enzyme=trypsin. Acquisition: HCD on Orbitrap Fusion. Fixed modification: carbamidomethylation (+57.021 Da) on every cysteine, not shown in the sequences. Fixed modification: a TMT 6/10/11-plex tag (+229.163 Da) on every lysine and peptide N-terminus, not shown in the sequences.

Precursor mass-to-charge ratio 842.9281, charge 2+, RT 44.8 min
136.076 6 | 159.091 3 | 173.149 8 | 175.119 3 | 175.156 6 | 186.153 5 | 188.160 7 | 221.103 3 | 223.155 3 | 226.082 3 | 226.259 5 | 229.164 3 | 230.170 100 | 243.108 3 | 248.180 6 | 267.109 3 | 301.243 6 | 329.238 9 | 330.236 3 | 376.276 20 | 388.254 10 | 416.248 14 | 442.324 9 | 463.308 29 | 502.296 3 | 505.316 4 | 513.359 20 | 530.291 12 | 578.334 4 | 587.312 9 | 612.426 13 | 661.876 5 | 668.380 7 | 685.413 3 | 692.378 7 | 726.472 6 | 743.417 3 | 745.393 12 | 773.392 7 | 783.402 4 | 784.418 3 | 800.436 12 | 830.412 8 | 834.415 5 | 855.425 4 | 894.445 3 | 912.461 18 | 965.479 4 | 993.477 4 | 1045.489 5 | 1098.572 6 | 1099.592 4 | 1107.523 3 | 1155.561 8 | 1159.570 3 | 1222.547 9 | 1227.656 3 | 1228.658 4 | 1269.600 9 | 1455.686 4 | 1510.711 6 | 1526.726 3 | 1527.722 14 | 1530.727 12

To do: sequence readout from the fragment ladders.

At charge 2+, a precursor m/z of 842.9281 gives a neutral mass of 1683.842 Da.

y-ion ladder, read starting at the C-terminus, from H2O plus a proton (19.018):
y1 376.276: +357.258 = K(+229.16)
y2 463.308: +87.032 = S
y3 578.334: +115.026 = D
y4 692.378: +114.044 = N
y6 912.461: +220.083 = a mass that would fit G + Y
y8 1155.561: +243.100 = a mass that would fit D + Q, or E + N, or G + W
y9 1269.600: +114.039 = N
Interval from the last y ion to the full peptide (MH+): 415.25 = W with the terminal +229.16

b ladder from the N-terminus, baseline proton = 1.007:
b1 416.248: +415.241 = W with the terminal +229.16
b2 530.291: +114.043 = N
b3 587.312: +57.021 = G
b4 773.392: +186.080 = W
b5 830.412: +57.020 = G
b6 993.477: +163.065 = Y
b7 1107.523: +114.046 = N
b8 1222.547: +115.024 = D
Beyond the last b ion, up to the whole peptide (MH+, less water): 444.29 = a mass that would fit K(+229.16) + S

matched_peptide = WNGWGYNDSK; calculated_mass = 1683.841 Da.

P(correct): 99%
Matched peaks:
376.276: y1+ +K
463.308: y2+ +S
578.334: y3+ +D
692.378: y4+ +N
912.461: y6+ +GY
1155.561: y8+ +GW
1269.600: y9+ +N
416.248: b1+ +W
530.291: b2+ +N
587.312: b3+ +G
773.392: b4+ +W
830.412: b5+ +G
993.477: b6+ +Y
1107.523: b7+ +N
1222.547: b8+ +D
894.445: y6-H2O+
388.254: a1+
502.296: a2+
745.393: a4+
965.479: a6+
834.415: precursor-NH3++
136.076: imm Y
159.091: imm W
230.170: whole tag